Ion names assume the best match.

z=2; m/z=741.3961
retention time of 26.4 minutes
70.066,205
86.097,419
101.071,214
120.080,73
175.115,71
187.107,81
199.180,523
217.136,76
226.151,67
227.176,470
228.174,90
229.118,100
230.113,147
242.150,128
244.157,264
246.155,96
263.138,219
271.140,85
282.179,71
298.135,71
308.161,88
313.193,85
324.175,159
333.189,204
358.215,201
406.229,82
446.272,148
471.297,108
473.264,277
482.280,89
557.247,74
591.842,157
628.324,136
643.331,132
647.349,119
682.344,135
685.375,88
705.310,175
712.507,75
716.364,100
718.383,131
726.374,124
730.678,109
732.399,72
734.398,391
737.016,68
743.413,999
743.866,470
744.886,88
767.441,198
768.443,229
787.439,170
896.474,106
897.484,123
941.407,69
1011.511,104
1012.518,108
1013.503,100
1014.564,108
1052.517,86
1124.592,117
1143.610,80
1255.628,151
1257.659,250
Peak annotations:
| m/z | ion |
|---|---|
| 70.066 | Imm-P |
| 86.097 | Imm-L/I |
| 199.180 | a2 |
| 227.176 | b2 |
| 242.150 | int. AGL |
| 358.215 | b3 |
| 471.297 | b4 |
| 628.324 | y12²⁺ |
| 732.399 | precursor-H2O²⁺ |
| 767.441 | y8 |
| 896.474 | y9 |
| 1011.511 | b10 |
| 1012.518 | b10 iso1 |
| 1124.592 | b11 |
| 1255.628 | y12 |
Candidate sequences:
- IIMLDEPAAGLNPK: uncertain
- ILMLDEPAAGLNPK: uncertain
Neutral mass: 1480.778 Da

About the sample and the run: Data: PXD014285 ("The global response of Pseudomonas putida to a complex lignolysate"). Material from Pseudomonas putida KT2440 was analysed. Cell pellet proteins extracted, quantified by BioRad DC assay, reduced, alkylated, trypsin digested; 20 ug peptides analysed on Agilent 1290 UHPLC coupled to 6550 iFunnel Q-TOF. Experimental condition: strain: KT2440; material: cell pellet; time: 10 hours. The peptides result from digestion with trypsin. Instrument | 6550 iFunnel Q-TOF LC/MS.